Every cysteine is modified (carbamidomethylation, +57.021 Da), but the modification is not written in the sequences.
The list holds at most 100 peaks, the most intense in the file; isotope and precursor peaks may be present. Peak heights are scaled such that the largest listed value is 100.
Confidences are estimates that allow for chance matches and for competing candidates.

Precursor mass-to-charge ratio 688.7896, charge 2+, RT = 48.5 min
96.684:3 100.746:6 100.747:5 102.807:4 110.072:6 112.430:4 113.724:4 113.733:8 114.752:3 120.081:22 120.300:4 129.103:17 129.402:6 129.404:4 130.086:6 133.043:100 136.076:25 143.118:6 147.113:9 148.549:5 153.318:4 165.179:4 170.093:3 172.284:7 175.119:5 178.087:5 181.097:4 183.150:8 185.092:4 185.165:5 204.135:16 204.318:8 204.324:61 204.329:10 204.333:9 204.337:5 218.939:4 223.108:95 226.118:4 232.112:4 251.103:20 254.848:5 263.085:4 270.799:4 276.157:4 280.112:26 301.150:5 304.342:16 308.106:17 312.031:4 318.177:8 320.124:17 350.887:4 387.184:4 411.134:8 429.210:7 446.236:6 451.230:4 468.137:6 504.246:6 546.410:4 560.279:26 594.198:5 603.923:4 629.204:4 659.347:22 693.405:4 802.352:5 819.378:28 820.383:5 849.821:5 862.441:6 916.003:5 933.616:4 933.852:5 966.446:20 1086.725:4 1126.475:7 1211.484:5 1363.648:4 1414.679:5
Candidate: SYCFCVNQNGK
Reliability: 0.99
Modified residues: only the fixed ones; Precursor mass error: -0.2 ppm; Intensity explained: 53%; Cleavages seen: 9 of 10; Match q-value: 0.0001; Order not shown by the fragments: S1-Y2
Identified fragments: F immonium = 120.08; y1-H2O = 129.10; y1-NH3 = 130.09; C(cam) immonium = 133.04; Y immonium = 136.08; y1 = 147.11; y2 = 204.14; a2 = 223.11; b2 = 251.10; y3-NH3 = 301.15; y3 = 318.18; b3 = 411.13; y4-NH3 = 429.21; y4 = 446.24; int CFC = 468.14; y5 = 560.28; y6 = 659.35; y7-NH3 = 802.35; y7 = 819.38; y7 isotope = 820.38; y8 = 966.45; y9 = 1126.48

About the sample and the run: The proteins were cleaved with trypsin. MS instrument: Q Exactive.